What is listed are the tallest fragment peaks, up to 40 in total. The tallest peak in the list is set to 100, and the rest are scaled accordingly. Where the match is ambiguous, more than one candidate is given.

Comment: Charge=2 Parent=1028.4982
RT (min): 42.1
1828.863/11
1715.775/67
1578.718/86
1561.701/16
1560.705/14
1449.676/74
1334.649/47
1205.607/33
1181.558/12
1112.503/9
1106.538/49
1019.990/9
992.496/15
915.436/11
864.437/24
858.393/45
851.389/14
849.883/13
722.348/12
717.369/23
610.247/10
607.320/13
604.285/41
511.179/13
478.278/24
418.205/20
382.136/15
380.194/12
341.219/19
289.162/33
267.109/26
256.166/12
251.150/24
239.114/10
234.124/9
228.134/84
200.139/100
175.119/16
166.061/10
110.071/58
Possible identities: {"NIIHEDEVNQFLWENR": 0.99}
Mods: none
Elemental formula: C91H134N26O29
Mass error: +0.4 ppm
Intensity explained: 94%
Cleavages seen: 14 of 15
Residues whose order the peaks leave open: N1-I2
Ion assignments: 200.139 is a2, 1578.718 is y12, 228.134 is b2, 1449.676 is y11, 1715.775 is y13, 110.071 is imm H, 1106.538 is y8, 1334.649 is y10, 858.393 is y13++, 604.285 is y4, 1205.607 is y9, 289.162 is y2, 267.109 is HE internal, 478.278 is b4, 864.437 is y6, 251.150 is IH internal, 717.369 is y5, 418.205 is y3, 341.219 is b3, 175.119 is y1, 1561.701 is y12-NH3, 992.496 is y7, 382.136 is HED internal, 1560.705 is y12-H2O, 851.389 is b7, 511.179 is HEDE internal, 607.320 is b5, 849.883 is y13-NH3++, 722.348 is b6, 380.194 is IHE internal, 1828.863 is y14, 239.114 is HE-CO internal, 1019.990 is prec-NH3++

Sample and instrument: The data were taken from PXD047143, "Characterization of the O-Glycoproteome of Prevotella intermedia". This sample is of Prevotella intermedia ATCC 25611 = DSM 20706 origin. Conditions of this sample: strain: ATCC 25611. Digestion of the proteins employed trypsin. Data acquired on Orbitrap Fusion Lumos.